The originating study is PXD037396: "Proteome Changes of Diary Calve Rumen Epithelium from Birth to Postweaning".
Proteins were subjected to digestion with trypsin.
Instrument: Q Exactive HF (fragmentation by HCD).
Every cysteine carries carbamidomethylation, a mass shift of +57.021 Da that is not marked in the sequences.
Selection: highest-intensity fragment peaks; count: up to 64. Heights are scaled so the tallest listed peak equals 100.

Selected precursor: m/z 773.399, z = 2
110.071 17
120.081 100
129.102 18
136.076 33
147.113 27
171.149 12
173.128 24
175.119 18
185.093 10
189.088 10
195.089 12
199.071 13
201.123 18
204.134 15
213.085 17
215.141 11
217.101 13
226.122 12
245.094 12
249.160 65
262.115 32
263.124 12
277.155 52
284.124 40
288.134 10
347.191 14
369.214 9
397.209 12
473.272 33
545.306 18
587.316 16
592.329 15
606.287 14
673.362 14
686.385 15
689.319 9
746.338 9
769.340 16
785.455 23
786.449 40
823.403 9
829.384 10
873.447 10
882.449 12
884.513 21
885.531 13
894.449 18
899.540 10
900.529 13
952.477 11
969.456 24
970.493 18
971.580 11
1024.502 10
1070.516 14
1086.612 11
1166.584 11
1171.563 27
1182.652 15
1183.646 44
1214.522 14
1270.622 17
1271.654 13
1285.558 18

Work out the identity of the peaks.
y1 (147.113); y2 (204.134); y6 (545.306); y7 (673.362); y8 (786.449); y9 (899.540); y12 (1182.652); b8 (873.447); y1-H2O (129.102); b2-H2O (199.071); a2 (189.088); internal PDA (284.124); internal PDAI (397.209); immonium F (120.081)

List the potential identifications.
1. DTFPDAILQAQAAGK (very strong, 99%)

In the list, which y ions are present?
y1, y2, y6, y7, y8, y9 and y12.

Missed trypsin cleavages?
No site was missed.

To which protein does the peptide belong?
Uncharacterized protein (LOC281376, F1MG91), residues 89 to 103.

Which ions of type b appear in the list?
b8.